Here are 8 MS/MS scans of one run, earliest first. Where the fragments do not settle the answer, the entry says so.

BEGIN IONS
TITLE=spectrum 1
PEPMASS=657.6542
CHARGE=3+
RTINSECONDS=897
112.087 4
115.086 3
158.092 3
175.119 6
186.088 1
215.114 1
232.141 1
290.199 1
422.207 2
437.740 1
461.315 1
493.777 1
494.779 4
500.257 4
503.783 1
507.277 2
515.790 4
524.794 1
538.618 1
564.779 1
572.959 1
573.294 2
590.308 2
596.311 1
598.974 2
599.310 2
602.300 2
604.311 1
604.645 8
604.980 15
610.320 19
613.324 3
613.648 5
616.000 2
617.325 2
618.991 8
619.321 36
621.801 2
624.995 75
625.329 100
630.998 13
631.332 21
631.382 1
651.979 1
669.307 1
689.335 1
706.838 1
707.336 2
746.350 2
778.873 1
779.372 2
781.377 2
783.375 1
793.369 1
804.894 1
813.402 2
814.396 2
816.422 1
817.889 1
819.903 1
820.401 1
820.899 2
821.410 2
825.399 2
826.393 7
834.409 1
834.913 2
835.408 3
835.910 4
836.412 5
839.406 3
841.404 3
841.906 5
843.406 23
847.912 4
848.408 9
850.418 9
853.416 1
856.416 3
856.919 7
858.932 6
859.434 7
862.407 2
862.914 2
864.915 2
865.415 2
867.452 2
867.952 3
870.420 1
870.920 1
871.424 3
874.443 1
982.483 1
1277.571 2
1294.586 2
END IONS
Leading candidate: [TMTpro]-RTS[Phospho]NERPGSGQGQGR [0.60]; alternatively [TMTpro]-RT[Phospho]SNERPGSGQGQGR [0.35]
Localization is not certain.
Identified fragments, assuming the first: 112.087 [imm. R-NH3], 158.092 [y(1)-NH3], 175.119 [y(1)], 215.114 [y(2)-NH3], 232.141 [y(2)], 422.207 [b(4)²⁺], 437.740 [b(5)-H3PO4²⁺], 461.315 [b(1)], 500.257 [y(10)²⁺], 515.790 [b(6)-H3PO4²⁺], 564.779 [b(6)²⁺], 602.300 [y(6)], 621.801 [y(12)²⁺], 624.995 [p-H3PO4³⁺], 625.329 [p-H3PO4³⁺ iso1], 631.382 [b(3)-H3PO4], 651.979 [p-NH3³⁺], 689.335 [y(7)], 706.838 [y(14)-H3PO4²⁺], 707.336 [y(14)-H3PO4²⁺ iso1], 746.350 [y(8)], 825.399 [b(4)-H2O], 843.406 [b(4)], 870.420 [b(13)²⁺], 870.920 [b(13)²⁺ iso1], 871.424 [b(13)²⁺ iso2], 982.483 [y(10)-NH3]

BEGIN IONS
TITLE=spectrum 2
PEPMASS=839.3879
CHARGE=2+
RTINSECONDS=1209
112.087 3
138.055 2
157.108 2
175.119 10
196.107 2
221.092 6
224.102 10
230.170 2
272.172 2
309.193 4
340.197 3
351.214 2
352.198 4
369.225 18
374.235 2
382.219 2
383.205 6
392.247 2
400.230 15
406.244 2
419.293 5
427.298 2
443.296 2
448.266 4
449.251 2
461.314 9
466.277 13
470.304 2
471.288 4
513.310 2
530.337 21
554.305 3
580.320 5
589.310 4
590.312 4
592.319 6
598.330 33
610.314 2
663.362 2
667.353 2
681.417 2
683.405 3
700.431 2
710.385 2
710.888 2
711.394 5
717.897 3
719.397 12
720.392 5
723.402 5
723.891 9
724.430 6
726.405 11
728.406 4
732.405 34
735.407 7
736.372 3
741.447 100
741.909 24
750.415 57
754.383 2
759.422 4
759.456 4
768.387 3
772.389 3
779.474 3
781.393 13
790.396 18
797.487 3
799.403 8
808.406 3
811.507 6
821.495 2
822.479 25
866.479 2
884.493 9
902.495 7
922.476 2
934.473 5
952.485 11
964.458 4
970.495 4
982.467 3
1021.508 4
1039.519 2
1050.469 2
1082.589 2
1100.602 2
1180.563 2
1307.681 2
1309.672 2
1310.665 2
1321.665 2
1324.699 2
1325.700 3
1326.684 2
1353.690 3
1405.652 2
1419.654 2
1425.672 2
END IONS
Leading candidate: [TMTpro]-RS[Phospho]PTSS[Phospho]PTPQR [0.60]; alternatively [TMTpro]-RS[Phospho]PTSSPT[Phospho]PQR [0.30]; alternatively [TMTpro]-RS[Phospho]PT[Phospho]SSPTPQR [0.05]
Localization is not certain.
Identified fragments, assuming the first: 112.087 [imm. R-NH3], 157.108 [y(1)-H2O], 175.119 [y(1)], 382.219 [y(3)-H2O], 383.205 [y(3)-NH3], 400.230 [y(3)], 461.314 [b(1)], 530.337 [b(2)-H3PO4], 580.320 [y(5)-H2O], 598.330 [y(5)], 667.353 [y(6)-H3PO4], 754.383 [y(7)-H3PO4], 790.396 [p-H3PO4²⁺], 808.406 [b(4)-H2O], 952.485 [y(9)-H3PO4], 982.467 [b(6)-H3PO4], 1050.469 [y(9)], 1180.563 [b(8)-H3PO4]

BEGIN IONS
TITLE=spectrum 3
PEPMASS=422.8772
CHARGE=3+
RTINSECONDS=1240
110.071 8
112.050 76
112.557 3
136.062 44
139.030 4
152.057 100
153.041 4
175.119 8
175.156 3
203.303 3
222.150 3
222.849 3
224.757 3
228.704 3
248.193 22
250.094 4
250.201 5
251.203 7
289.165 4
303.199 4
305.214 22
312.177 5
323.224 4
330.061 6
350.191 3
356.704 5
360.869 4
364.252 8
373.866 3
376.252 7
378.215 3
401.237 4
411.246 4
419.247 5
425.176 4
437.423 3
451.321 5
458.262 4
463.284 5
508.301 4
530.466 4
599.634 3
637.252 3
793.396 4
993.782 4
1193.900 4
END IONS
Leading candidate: [TMTpro]-ASES[Phospho]PVHR [0.90]
Identified fragments: 110.071 [imm. H], 175.119 [y(1)], 289.165 [y(5)-H3PO4²⁺], 305.214 [cleaved tag], 312.177 [y(2)], 376.252 [b(1)], 411.246 [y(3)], 463.284 [b(2)], 508.301 [y(4)], 793.396 [y(7)-H3PO4]

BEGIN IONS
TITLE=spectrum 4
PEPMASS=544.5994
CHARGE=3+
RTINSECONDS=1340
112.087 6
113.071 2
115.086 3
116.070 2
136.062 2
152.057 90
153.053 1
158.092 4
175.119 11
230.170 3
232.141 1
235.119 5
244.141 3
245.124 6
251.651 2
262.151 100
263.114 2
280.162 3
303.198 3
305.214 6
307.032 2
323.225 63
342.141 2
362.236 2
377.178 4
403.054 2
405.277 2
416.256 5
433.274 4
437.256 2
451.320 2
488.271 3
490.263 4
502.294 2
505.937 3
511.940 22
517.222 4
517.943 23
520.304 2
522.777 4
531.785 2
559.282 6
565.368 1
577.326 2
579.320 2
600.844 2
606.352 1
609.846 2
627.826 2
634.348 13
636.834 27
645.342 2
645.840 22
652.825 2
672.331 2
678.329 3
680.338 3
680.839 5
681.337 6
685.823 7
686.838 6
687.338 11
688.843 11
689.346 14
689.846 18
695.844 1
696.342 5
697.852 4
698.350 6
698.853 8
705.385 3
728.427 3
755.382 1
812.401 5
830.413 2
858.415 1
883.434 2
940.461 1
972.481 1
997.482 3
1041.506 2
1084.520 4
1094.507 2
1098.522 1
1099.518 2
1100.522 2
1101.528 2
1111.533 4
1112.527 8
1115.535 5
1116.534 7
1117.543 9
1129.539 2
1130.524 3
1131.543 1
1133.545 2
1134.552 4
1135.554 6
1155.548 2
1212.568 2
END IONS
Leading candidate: [TMTpro]-GASGGAGGRS[Phospho]LDSR [0.99]
Identified fragments: 112.087 [imm. R-NH3], 158.092 [y(1)-NH3], 175.119 [y(1)], 244.141 [y(2)-H2O], 245.124 [y(2)-NH3], 262.151 [y(2)], 305.214 [cleaved tag], 362.236 [b(1)], 377.178 [y(3)], 405.277 [a(2)], 433.274 [b(2)], 488.271 [b(9)²⁺], 490.263 [y(4)], 502.294 [b(3)-H2O], 511.940 [p-H3PO4³⁺], 520.304 [b(3)], 522.777 [b(10)-H3PO4²⁺], 559.282 [y(5)-H3PO4], 577.326 [b(4)], 579.320 [b(11)-H3PO4²⁺], 606.352 [a(5)], 634.348 [b(5)], 636.834 [b(12)-H3PO4²⁺], 685.823 [b(12)²⁺], 705.385 [b(6)]

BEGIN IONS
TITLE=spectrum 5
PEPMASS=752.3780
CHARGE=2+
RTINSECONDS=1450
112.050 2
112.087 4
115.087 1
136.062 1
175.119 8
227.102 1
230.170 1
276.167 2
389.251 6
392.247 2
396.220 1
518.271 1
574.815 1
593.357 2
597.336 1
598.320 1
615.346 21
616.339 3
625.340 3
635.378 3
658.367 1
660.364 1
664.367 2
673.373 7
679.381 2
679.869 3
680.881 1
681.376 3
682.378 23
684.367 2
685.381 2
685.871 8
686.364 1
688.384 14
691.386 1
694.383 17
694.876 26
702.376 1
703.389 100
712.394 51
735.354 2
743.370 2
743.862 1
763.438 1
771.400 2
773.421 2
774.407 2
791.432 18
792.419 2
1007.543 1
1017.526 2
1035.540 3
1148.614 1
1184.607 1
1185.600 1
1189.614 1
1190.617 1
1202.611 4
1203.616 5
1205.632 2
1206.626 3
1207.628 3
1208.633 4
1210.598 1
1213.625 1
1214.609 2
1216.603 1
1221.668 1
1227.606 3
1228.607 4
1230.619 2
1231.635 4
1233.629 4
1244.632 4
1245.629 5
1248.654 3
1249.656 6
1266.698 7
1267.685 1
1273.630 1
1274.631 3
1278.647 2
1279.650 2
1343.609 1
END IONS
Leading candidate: [TMTpro]-SSRSS[Phospho]PELTR [0.80]; alternatively [TMTpro]-SSRS[Phospho]SPELTR [0.15]
Localization is not certain.
Identified fragments, assuming the first: 112.087 [imm. R-NH3], 175.119 [y(1)], 276.167 [y(2)], 389.251 [y(3)], 392.247 [b(1)], 396.220 [b(5)-H3PO4²⁺], 597.336 [y(5)-H2O], 598.320 [y(5)-NH3], 615.346 [y(5)], 616.339 [b(9)-H3PO4²⁺], 635.378 [b(3)], 684.367 [y(6)-H3PO4], 703.389 [p-H3PO4²⁺], 743.370 [p-H2O²⁺], 743.862 [p-NH3²⁺], 771.400 [y(7)-H3PO4], 791.432 [b(5)-H3PO4], 1017.526 [b(7)-H3PO4]

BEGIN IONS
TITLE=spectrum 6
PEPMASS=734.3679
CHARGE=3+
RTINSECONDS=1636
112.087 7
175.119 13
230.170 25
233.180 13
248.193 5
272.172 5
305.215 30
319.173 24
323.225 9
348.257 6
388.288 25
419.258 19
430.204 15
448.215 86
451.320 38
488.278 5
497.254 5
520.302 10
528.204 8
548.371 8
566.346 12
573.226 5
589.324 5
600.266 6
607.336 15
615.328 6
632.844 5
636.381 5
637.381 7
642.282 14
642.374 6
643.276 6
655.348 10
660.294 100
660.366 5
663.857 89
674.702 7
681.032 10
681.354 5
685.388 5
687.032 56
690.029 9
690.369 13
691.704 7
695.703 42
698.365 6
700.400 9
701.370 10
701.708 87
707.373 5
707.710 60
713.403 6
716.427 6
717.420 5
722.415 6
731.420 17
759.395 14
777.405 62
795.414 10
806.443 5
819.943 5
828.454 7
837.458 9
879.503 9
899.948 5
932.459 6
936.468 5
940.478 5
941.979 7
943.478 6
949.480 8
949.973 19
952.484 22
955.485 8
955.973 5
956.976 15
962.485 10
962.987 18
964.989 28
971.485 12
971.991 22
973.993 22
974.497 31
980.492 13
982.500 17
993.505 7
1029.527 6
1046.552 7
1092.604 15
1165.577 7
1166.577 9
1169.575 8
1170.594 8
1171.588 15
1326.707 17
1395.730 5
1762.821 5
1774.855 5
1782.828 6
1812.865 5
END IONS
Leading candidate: [TMTpro]-NTSTS[Phospho]PHK[TMTpro]PDEGSR [0.90]; alternatively [TMTpro]-NTST[Phospho]SPHK[TMTpro]PDEGSR [0.10]
Localization is not certain.
Identified fragments, assuming the first: 112.087 [imm. R-NH3], 175.119 [y(1)], 305.215 [cleaved tag], 319.173 [y(3)], 419.258 [b(1)], 430.204 [y(4)-H2O], 448.215 [y(4)], 520.302 [b(2)], 589.324 [b(3)-H2O], 607.336 [b(3)], 615.328 [y(8)²⁺], 642.282 [y(6)-H2O], 655.348 [y(9)-NH3²⁺], 660.294 [y(6)], 663.857 [y(9)²⁺], 690.369 [b(4)-H2O], 698.365 [y(10)-H3PO4²⁺], 701.708 [p-H3PO4³⁺], 722.415 [b(8)-H3PO4²⁺], 777.405 [b(5)-H3PO4], 828.454 [b(10)-H3PO4²⁺], 879.503 [int. PHK[TMTpro]PD], 1092.604 [y(7)], 1326.707 [y(9)], 1395.730 [y(10)-H3PO4], 1782.828 [y(13)]

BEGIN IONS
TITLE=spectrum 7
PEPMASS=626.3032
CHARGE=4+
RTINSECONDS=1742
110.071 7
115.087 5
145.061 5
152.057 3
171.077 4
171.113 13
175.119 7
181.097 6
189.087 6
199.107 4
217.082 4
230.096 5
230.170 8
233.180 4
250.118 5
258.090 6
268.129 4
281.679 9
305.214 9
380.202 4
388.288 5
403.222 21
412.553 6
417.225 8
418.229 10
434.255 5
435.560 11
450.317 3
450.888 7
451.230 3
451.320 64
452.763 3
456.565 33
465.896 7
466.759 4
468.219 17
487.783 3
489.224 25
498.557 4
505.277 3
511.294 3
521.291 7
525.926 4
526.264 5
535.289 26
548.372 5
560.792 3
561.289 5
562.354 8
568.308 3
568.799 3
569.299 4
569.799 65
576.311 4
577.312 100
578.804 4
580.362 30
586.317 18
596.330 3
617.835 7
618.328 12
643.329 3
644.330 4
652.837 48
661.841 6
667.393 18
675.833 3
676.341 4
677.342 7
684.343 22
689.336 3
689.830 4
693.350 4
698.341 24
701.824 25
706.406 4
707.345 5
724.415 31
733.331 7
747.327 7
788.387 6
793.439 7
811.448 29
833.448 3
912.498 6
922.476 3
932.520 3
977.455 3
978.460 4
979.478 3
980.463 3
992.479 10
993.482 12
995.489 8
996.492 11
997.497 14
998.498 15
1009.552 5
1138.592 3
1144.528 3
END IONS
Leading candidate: [TMTpro]-EQDRVHS[Phospho]PC[Carbamidomethyl]PTSGSEK[TMTpro] [0.99]
Identified fragments: 110.071 [imm. H], 281.679 [y(2)-H2O²⁺], 305.214 [cleaved tag], 417.225 [b(4)²⁺], 434.255 [b(1)], 451.320 [y(1)], 466.759 [b(5)²⁺], 498.557 [b(9)³⁺], 505.277 [y(7)²⁺], 535.289 [b(6)²⁺], 562.354 [y(2)-H2O], 569.799 [b(7)-H3PO4²⁺], 580.362 [y(2)], 618.328 [b(8)-H3PO4²⁺], 667.393 [y(3)], 677.342 [b(3)], 698.341 [b(9)-H3PO4²⁺], 706.406 [y(4)-H2O], 724.415 [y(4)], 747.327 [b(9)²⁺], 793.439 [y(5)-H2O], 811.448 [y(5)], 833.448 [b(4)], 912.498 [y(6)], 932.520 [b(5)], 977.455 [b(15)-H3PO4²⁺], 1009.552 [y(7)], 1138.592 [b(7)-H3PO4]

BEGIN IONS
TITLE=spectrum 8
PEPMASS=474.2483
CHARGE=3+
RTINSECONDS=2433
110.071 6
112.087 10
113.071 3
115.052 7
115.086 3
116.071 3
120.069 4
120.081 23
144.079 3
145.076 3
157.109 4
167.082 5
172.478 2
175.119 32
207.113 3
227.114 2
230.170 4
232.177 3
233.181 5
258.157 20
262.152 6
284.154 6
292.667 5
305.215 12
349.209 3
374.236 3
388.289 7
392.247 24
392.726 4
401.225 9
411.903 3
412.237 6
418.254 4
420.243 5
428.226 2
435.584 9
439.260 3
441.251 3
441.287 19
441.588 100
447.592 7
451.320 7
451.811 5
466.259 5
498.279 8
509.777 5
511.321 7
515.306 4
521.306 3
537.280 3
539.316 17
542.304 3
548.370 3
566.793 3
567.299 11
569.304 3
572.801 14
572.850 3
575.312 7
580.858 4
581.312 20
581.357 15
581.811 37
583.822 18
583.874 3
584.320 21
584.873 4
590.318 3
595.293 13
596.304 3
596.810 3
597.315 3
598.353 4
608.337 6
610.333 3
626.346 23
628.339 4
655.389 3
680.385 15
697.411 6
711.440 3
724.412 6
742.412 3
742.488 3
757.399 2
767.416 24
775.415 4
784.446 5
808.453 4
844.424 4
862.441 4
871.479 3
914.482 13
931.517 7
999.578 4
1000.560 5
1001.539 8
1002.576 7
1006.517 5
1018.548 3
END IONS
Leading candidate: [TMTpro]-SFSIS[Phospho]PSRR [0.99]
Identified fragments: 112.087 [imm. R-NH3], 120.081 [imm. F], 157.109 [y(1)-H2O], 175.119 [y(1)], 258.157 [y(4)²⁺], 292.667 [y(5)-H3PO4²⁺], 305.215 [cleaved tag], 349.209 [y(6)-H3PO4²⁺], 392.247 [b(1)], 392.726 [y(7)-H3PO4²⁺], 401.225 [y(3)-NH3], 418.254 [y(3)], 441.588 [p-H3PO4³⁺], 466.259 [y(8)-H3PO4²⁺], 498.279 [y(4)-NH3], 511.321 [a(2)], 515.306 [y(4)], 521.306 [b(2)-H2O], 539.316 [b(2)], 598.353 [a(3)], 608.337 [b(3)-H2O], 626.346 [b(3)], 697.411 [y(6)-H3PO4], 784.446 [y(7)-H3PO4], 808.453 [b(5)-H3PO4], 931.517 [y(8)-H3PO4]

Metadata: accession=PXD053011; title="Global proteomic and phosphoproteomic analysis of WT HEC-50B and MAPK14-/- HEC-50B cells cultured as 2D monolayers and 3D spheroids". In terms of species, the sample is from Homo sapiens. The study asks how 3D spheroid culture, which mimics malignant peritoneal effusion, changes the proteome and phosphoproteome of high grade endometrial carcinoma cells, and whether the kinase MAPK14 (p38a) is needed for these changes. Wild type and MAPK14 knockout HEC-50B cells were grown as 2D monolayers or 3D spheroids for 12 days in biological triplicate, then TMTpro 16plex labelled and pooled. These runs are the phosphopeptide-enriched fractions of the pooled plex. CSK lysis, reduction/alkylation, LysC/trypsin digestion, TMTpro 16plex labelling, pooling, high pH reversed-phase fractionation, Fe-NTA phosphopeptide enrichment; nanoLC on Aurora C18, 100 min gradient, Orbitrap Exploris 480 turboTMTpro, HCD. Digestion of the proteins employed trypsin. Which instrument and fragmentation? Orbitrap Exploris 480 and HCD.